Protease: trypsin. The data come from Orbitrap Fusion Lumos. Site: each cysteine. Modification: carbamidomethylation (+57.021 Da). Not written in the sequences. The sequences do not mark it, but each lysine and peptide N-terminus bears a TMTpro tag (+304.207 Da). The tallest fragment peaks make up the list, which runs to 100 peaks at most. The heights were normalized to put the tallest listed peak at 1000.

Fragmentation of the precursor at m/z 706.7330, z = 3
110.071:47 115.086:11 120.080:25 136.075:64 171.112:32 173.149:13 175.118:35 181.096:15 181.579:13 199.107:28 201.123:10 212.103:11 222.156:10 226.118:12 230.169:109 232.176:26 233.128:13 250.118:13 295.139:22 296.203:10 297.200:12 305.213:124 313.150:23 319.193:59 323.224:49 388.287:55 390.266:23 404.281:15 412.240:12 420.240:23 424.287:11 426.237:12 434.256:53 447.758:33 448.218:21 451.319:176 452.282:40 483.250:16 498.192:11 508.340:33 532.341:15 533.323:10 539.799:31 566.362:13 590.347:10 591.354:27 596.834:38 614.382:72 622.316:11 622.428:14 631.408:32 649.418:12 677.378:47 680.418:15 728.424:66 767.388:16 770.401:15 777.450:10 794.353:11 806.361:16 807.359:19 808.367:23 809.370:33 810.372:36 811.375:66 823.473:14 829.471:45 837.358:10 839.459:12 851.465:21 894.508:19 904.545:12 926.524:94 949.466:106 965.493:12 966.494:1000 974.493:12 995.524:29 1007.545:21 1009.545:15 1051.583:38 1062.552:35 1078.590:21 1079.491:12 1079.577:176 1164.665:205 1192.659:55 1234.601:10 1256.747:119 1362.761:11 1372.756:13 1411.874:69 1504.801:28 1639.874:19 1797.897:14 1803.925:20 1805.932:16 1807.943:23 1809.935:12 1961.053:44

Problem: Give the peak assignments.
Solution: 120.080 -> F immonium | 136.075 -> Y immonium | 171.112 -> int PT-CO | 181.096 -> int PT-H2O | 199.107 -> int PT | 295.139 -> int PTN-H2O | 305.213 -> tag ion | 313.150 -> int PTN | 424.287 -> a(1) | 426.237 -> b(4)++ | 451.319 -> y(1) | 452.282 -> b(1) | 591.354 -> b(2)-NH3 | 596.834 -> b(7)++ | 614.382 -> y(2) | 728.424 -> y(3) | 823.473 -> a(4) | 829.471 -> y(4) | 851.465 -> b(4) | 926.524 -> y(5) | 949.466 -> b(5)-NH3 | 966.494 -> b(5) | 1051.583 -> a(6) | 1062.552 -> b(6)-NH3 | 1079.577 -> b(6) | 1164.665 -> a(7) | 1192.659 -> b(7) | 1372.756 -> b(9)-H2O | 1504.801 -> b(10)

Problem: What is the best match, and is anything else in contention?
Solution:
- FRNEDIIPTNYK (0.99)